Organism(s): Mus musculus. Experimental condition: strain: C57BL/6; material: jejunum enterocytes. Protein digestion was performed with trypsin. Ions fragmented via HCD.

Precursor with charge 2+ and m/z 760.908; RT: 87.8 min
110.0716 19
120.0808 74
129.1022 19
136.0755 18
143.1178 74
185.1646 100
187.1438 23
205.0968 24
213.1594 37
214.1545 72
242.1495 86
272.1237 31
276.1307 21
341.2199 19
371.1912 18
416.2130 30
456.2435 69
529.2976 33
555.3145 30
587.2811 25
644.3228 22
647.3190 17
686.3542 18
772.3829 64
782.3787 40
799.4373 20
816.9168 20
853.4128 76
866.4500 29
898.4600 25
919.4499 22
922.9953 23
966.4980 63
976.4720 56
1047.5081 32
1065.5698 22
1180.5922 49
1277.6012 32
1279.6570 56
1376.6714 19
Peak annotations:
782.38 y7
853.41 y8 +A
966.50 y9 +I
1065.57 y10 +V
1180.59 y11 +D
1279.66 y12 +V
242.15 b2 +(cam)-LA
341.22 b3 +V
456.24 b4 +D
555.31 b5 +V
143.12 a1
214.15 a2
185.16 int. VI-CO
205.10 int. FG
213.16 int. VI
120.08 immonium F
First choice: (cam)-LAVDVIASSFGQTR
P(correct): 0.35
Measured neutral mass: 1519.801 Da